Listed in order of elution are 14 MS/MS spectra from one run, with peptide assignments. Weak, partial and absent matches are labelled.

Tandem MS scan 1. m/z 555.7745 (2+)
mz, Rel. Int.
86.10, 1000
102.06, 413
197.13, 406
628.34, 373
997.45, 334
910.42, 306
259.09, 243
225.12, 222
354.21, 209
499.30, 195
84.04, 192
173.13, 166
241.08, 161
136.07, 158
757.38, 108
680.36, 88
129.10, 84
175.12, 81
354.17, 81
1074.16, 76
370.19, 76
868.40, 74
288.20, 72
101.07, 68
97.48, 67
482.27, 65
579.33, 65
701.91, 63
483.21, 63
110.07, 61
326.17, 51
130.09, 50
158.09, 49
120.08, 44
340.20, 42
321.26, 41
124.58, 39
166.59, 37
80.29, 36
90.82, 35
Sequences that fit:
- ISDDTYQLR (90%)
Molecular formula: C47H75N13O18
Theoretical neutral mass: 1109.5353 Da
Measured neutral mass: 1109.534 Da
Matched peaks: [(86.10, "L/I immonium"), (997.45, "y8"), (910.42, "y7"), (84.04, "Q-NH3 immonium"), (173.13, "a2"), (136.07, "Y immonium"), (680.36, "y5"), (175.12, "y1"), (288.20, "y2"), (101.07, "Q immonium"), (579.33, "y4"), (158.09, "y1-NH3")]

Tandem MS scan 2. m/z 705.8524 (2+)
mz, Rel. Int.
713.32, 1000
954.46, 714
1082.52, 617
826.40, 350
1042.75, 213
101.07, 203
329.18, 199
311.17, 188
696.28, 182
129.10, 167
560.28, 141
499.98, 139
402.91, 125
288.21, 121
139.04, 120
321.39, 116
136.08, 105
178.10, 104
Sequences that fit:
- QSIQQLSSYNSR (90%)
Molecular formula: C58H95N19O22
Theoretical neutral mass: 1409.6899 Da
Measured neutral mass: 1409.690 Da
Matched peaks: [(713.32, "y6"), (954.46, "y8"), (1082.52, "y9"), (826.40, "y7"), (101.07, "a1"), (329.18, "b3"), (311.17, "b3-H2O"), (136.08, "Y immonium")]

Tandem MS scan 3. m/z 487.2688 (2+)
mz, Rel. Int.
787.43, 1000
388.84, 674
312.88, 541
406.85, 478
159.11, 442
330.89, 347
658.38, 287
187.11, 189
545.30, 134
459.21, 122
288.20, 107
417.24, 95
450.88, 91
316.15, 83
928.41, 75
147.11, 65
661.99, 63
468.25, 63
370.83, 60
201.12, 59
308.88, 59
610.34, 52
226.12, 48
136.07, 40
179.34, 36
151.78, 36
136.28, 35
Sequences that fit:
- SVELQELR (90%)
Molecular formula: C41H72N12O15
Theoretical neutral mass: 972.5240 Da
Measured neutral mass: 972.523 Da
Matched peaks: [(787.43, "y6"), (159.11, "a2"), (658.38, "y5"), (187.11, "b2"), (545.30, "y4"), (288.20, "y2"), (417.24, "y3"), (316.15, "b3")]

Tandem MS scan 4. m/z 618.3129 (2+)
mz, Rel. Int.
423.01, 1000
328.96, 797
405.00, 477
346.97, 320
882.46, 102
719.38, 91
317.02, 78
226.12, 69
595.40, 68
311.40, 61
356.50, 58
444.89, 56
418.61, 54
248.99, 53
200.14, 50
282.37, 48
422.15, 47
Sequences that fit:
- GAPQYAVC(+57.02)TIR (70%)
Measured neutral mass: 1234.611 Da
Matched peaks: [(882.46, "y7"), (719.38, "y6"), (226.12, "b3")]

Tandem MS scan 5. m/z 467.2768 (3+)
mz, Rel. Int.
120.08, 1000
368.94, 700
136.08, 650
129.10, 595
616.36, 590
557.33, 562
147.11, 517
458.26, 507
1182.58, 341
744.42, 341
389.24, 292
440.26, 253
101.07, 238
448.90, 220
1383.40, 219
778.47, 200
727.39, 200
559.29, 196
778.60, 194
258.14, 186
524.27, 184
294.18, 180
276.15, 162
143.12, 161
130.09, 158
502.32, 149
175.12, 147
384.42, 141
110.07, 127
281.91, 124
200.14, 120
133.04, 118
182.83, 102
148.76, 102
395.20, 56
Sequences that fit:
- TKEVVVQNILEK (99%)
Molecular formula: C62H110N16O20
Theoretical neutral mass: 1398.8082 Da
Measured neutral mass: 1398.809 Da
Matched peaks: [(129.10, "y1-H2O"), (616.36, "y5"), (557.33, "b5"), (147.11, "y1"), (458.26, "b4"), (744.42, "y6"), (389.24, "y3"), (101.07, "Q immonium"), (727.39, "y6-NH3"), (258.14, "y2-H2O"), (276.15, "y2"), (130.09, "y1-NH3"), (502.32, "y4")]

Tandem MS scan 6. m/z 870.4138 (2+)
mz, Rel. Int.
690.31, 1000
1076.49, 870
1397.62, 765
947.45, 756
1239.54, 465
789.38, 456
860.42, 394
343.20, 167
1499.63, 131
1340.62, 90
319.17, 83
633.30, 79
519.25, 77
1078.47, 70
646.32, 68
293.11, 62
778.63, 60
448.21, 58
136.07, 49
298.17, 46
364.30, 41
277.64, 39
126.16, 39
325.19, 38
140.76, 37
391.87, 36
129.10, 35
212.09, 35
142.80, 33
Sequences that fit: no confident match
Measured neutral mass: 1738.813 Da

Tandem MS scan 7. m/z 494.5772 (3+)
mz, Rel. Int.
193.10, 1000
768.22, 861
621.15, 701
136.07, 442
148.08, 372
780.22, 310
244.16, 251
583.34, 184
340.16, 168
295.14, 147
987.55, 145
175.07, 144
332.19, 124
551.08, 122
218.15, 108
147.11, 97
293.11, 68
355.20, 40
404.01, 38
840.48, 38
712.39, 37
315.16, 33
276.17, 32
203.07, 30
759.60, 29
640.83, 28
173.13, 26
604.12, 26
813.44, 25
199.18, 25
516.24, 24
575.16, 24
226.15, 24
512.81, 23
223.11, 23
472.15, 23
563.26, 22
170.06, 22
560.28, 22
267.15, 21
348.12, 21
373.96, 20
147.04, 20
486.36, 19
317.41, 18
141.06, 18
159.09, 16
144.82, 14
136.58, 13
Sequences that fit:
- DSYEFKEPLEPK (98%)
Molecular formula: C68H100N14O23
Theoretical neutral mass: 1480.7086 Da
Measured neutral mass: 1480.710 Da
Matched peaks: [(244.16, "y2"), (583.34, "y5"), (175.07, "a2"), (147.11, "y1"), (355.20, "y3-H2O"), (840.48, "y7"), (712.39, "y6"), (203.07, "b2"), (226.15, "y2-H2O"), (348.12, "b3-H2O")]

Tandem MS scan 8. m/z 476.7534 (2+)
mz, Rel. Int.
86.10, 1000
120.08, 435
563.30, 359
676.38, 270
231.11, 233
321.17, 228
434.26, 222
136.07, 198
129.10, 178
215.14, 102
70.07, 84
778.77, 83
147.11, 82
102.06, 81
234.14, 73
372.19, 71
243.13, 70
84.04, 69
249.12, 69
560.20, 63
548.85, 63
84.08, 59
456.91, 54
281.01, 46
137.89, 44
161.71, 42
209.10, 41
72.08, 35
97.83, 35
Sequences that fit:
- EFLELSSK (99%)
Molecular formula: C43H69N9O15
Theoretical neutral mass: 951.4913 Da
Measured neutral mass: 951.492 Da
Matched peaks: [(86.10, "L/I immonium"), (120.08, "F immonium"), (563.30, "y5"), (676.38, "y6"), (321.17, "y3"), (434.26, "y4"), (129.10, "y1-H2O"), (215.14, "internal-LE-CO"), (147.11, "y1"), (102.06, "a1"), (234.14, "y2"), (372.19, "b3-H2O"), (243.13, "internal-LE"), (84.04, "E-H2O immonium"), (249.12, "a2"), (84.08, "K-NH3 immonium")]

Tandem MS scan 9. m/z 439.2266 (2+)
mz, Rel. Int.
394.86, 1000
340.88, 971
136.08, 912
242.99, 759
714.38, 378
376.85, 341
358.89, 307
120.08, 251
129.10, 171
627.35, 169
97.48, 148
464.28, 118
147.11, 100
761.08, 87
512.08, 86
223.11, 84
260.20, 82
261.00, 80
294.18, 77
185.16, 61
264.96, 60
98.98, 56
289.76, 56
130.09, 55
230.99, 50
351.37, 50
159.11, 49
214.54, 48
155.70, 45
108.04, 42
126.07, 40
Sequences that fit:
- YSYGIFK (90%)
Molecular formula: C44H60N8O11
Theoretical neutral mass: 876.4382 Da
Measured neutral mass: 876.439 Da
Matched peaks: [(136.08, "Y immonium"), (714.38, "y6"), (120.08, "F immonium"), (129.10, "y1-H2O"), (627.35, "y5"), (464.28, "y4"), (147.11, "y1"), (223.11, "a2"), (294.18, "y2"), (130.09, "y1-NH3")]

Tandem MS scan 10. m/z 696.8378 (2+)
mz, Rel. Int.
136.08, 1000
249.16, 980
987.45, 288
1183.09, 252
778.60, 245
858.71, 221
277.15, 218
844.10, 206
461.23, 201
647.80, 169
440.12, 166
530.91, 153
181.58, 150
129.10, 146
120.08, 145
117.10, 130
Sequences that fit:
- LYEYSYIQDAK (60%)
Measured neutral mass: 1391.661 Da
Matched peaks: [(136.08, "Y immonium"), (249.16, "a2"), (277.15, "b2"), (461.23, "y4"), (129.10, "y1-H2O")]

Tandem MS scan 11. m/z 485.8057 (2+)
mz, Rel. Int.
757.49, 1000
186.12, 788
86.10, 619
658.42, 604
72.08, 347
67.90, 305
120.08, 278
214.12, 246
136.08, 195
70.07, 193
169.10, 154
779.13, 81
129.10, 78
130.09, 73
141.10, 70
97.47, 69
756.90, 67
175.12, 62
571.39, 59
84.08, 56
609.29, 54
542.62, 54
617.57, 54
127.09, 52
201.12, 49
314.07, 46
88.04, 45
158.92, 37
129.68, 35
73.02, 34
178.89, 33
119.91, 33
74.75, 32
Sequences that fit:
- NVVSGIILR (75%)
Measured neutral mass: 969.597 Da
Matched peaks: [(757.49, "y7"), (186.12, "a2"), (86.10, "L/I immonium"), (658.42, "y6"), (72.08, "V immonium"), (214.12, "b2"), (175.12, "y1"), (571.39, "y5")]

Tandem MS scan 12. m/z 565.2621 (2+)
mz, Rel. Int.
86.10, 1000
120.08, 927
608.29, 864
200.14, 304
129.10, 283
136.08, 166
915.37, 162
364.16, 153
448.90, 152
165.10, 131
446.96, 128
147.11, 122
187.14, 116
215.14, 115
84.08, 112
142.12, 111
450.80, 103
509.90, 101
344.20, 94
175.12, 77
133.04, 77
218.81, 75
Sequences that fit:
- LTFC(+57.02)PFC(+57.02)GK (75%)
Measured neutral mass: 1128.510 Da
Matched peaks: [(86.10, "L/I immonium"), (120.08, "F immonium"), (608.29, "y5"), (129.10, "y1-H2O"), (915.37, "y7"), (364.16, "y3"), (147.11, "y1"), (187.14, "a2"), (215.14, "b2"), (84.08, "K-NH3 immonium"), (344.20, "b3-H2O"), (133.04, "C(cam) immonium")]

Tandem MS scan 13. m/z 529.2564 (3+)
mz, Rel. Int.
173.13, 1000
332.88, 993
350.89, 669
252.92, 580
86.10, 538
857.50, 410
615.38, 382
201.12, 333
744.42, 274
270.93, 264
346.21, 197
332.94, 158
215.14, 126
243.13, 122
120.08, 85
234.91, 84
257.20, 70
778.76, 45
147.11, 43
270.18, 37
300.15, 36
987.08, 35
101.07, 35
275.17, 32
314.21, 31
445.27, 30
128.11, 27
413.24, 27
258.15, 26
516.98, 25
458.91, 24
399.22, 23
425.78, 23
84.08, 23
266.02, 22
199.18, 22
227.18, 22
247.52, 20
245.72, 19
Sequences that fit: no reliable match
Measured neutral mass: 1584.747 Da

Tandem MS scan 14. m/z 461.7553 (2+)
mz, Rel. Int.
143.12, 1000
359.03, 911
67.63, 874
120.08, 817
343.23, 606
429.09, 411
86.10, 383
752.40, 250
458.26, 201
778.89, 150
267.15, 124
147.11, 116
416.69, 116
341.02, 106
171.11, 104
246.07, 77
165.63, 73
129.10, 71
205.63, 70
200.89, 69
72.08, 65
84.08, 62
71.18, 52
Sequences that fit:
- GIFFDPVK (65%)
Measured neutral mass: 921.496 Da
Matched peaks: [(143.12, "a2"), (120.08, "F immonium"), (343.23, "y3"), (86.10, "L/I immonium"), (752.40, "y6"), (458.26, "y4"), (147.11, "y1"), (171.11, "b2"), (129.10, "y1-H2O"), (72.08, "V immonium"), (84.08, "K-NH3 immonium")]

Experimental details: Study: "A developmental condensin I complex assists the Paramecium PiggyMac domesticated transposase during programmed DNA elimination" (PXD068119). Sample: Paramecium tetraurelia. The digestion used trypsin. MS/MS acquired on timsTOF Pro 2.